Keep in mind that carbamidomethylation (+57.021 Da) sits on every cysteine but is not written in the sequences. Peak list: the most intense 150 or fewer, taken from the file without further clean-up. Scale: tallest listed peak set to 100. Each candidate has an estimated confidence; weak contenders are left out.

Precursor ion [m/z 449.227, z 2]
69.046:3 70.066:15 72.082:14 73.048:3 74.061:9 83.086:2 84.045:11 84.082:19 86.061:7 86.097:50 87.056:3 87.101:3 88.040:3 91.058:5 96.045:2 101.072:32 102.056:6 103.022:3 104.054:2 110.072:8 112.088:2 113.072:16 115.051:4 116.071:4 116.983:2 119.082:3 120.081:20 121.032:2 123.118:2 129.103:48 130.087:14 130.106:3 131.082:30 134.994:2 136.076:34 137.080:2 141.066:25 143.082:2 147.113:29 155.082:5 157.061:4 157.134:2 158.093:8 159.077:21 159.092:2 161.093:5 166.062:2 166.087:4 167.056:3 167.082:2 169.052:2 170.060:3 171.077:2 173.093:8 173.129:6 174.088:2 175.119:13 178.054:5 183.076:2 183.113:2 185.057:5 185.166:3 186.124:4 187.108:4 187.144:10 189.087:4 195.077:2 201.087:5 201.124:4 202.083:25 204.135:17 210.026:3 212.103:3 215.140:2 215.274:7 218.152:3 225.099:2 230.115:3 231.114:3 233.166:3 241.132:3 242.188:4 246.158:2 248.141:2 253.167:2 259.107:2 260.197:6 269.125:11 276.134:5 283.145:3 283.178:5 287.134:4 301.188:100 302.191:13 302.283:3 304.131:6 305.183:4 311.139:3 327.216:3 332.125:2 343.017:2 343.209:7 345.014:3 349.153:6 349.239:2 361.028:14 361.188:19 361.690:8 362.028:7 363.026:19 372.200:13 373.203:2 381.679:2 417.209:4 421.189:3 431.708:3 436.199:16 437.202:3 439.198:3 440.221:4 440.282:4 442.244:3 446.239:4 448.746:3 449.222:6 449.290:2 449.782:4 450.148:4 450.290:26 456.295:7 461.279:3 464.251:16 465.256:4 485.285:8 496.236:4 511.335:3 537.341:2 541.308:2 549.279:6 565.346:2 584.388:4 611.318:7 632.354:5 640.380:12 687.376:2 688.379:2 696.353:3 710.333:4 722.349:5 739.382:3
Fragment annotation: {"147.113": "y1 +K", "204.135": "y2 +G", "301.188": "y3 +P", "464.251": "y4 +Y", "611.318": "y5 +F", "739.382": "y6 +Q", "159.077": "b2 +GT", "287.134": "b3 +Q", "129.103": "y1-18", "130.087": "y1-17", "186.124": "y2-18", "187.108": "y2-17", "283.178": "y3-18", "446.239": "y4-18", "722.349": "y6-17", "141.066": "b2-18", "269.125": "b3-18", "131.082": "a2", "440.221": "precursor-18^2+", "439.198": "int. QFY", "70.066": "imm(P)", "74.061": "imm(T)", "84.045": "imm(Q-17)", "84.082": "imm(K-17)", "101.072": "imm(Q)", "120.081": "imm(F)", "136.076": "imm(Y)", "130.106": "y1-18 isotope", "137.080": "imm(Y) isotope", "302.191": "y3 isotope", "465.256": "y4 isotope"}
Shortlist:
#1 GTQFYPGK, 99%
Molecular formula: C42H60N10O12
Share of listed intensity explained: 45%
Cleavages seen: 6 of 7
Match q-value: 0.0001
Protein: 50S ribosomal protein L27, chloroplastic (Esi_0133_0066, D7FJF8)
Residues: 175-182
Residues whose order the peaks leave open: G1-T2

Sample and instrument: The sample analysed here came from Ectocarpus siliculosus. Conditions of this sample: strain: Ec32; material: histones from isolated nuclei; extract: acid-extracted histones, SDS-PAGE gel band, protease digest. The digestion used trypsin. Tandem mass spectra were obtained on Q Exactive HF-X by means of HCD fragmentation.